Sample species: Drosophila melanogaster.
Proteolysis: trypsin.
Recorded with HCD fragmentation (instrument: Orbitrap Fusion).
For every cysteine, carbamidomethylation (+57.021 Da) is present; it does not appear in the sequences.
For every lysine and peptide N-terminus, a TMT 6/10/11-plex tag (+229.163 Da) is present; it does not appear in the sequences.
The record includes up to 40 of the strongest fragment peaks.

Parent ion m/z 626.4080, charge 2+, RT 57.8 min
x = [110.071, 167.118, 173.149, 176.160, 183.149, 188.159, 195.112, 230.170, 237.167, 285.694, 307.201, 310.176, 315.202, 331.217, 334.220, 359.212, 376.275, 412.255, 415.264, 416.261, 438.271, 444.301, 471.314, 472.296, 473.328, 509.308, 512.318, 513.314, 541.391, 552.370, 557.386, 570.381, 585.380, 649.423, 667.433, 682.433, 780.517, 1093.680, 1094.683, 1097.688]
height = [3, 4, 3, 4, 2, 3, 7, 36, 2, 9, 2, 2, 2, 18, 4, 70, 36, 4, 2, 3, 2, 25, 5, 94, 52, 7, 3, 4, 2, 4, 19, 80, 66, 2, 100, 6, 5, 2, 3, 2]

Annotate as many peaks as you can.
m/z 376.275: y1
m/z 473.328: y2
m/z 570.381: y3
m/z 667.433: y4
m/z 334.220: y4++
m/z 780.517: y5
m/z 359.212: b1
m/z 472.296: b2
m/z 585.380: b3
m/z 682.433: b4
m/z 552.370: y3-H2O
m/z 649.423: y4-H2O
m/z 331.217: a1
m/z 444.301: a2
m/z 557.386: a3
m/z 167.118: int(PP-CO)
m/z 195.112: int(PP)
m/z 230.170: whole tag

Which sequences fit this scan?
ELLPPPK (99%)

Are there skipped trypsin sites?
Count: 0.

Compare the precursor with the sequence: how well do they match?
A theoretical m/z of 626.4075 puts the error at +0.8 ppm.

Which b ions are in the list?
b1, b2, b3 and b4.